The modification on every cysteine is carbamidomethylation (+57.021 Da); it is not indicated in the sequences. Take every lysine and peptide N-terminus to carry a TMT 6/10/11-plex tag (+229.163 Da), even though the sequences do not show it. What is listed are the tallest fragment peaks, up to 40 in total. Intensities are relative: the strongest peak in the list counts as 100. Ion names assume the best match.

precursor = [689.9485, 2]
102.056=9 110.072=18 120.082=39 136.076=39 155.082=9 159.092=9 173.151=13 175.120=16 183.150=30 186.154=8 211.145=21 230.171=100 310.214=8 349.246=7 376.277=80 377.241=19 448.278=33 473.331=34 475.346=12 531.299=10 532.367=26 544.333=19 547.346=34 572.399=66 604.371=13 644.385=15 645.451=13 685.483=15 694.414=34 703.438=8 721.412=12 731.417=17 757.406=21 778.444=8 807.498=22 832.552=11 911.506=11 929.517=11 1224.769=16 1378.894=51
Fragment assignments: 376.277 = y1 +K; 475.346 = y2 +V; 572.399 = y3 +P; 685.483 = y4 +L; 832.552 = y5 +F; 377.241 = b1 +F; 448.278 = b2 +A; 547.346 = b3 +V; 694.414 = b4 +F; 807.498 = b5 +L; 349.246 = a1; 1378.894 = precursor; 310.214 = internal LPV; 120.082 = F immonium; 230.171 = whole tag
Peptide: FAVFLPVK
Probability: 99%
PTMs: only the fixed ones
Theoretical neutral mass: 1377.8790 Da
Precursor mass error: +2.5 ppm
Matched intensity: 57%
From protein: GMP synthase [glutamine-hydrolyzing] (guaA, Q0KA43)
Organism: Cupriavidus necator
Measured neutral mass: 1377.882 Da
Termini: one end was not made by the enzyme

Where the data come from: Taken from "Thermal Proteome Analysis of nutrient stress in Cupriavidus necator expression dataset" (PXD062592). The biological source of the sample is Cupriavidus necator H16. Experimental condition: strain: H16; material: cells. Peptides were produced with trypsin as the protease. Spectra from Q Exactive. Fragment m/z values are singly charged equivalents where a charge could be assigned, and as recorded otherwise.